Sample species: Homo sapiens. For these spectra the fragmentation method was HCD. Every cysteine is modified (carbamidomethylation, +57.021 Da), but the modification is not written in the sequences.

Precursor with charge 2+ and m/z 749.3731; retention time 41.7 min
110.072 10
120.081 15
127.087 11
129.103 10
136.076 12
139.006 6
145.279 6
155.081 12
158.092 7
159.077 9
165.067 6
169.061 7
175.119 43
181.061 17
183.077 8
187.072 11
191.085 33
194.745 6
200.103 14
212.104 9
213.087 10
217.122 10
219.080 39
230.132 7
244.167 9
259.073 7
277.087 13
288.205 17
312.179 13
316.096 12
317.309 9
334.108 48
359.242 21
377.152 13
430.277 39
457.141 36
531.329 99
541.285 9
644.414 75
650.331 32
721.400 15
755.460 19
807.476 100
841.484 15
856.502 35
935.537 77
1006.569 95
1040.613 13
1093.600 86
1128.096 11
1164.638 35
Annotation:
ion	m/z
Y immonium	136.08
y1-17	158.09
a2	159.08
b2-18	169.06
y1	175.12
b2	187.07
internal M[+15.9949]A-28	191.09
internal AQ	200.10
internal M[+15.9949]A	219.08
internal EM[+15.9949]-18	259.07
internal EM[+15.9949]	277.09
y2	288.21
b3-18	316.10
b3	334.11
y3	359.24
internal M[+15.9949]ASA	377.15
y4	430.28
y5	531.33
y6	644.41
y7	807.48
y8	935.54
y9	1006.57
y10	1093.60
y11	1164.64
Proposed peptide: GEM[+15.9949]ASAQYITAALR (0.99)
PTMs: oxidation on M3
Molecular formula: C63H104N18O22S
Calculated mass: 1496.7293 Da
Precursor mass error: +1.5 ppm
Matched intensity: 72%
Cleavages seen: 12 of 13
Protein's organism: Homo sapiens
Measured neutral mass: 1496.732 Da
Stretches of unproven order: G1-E2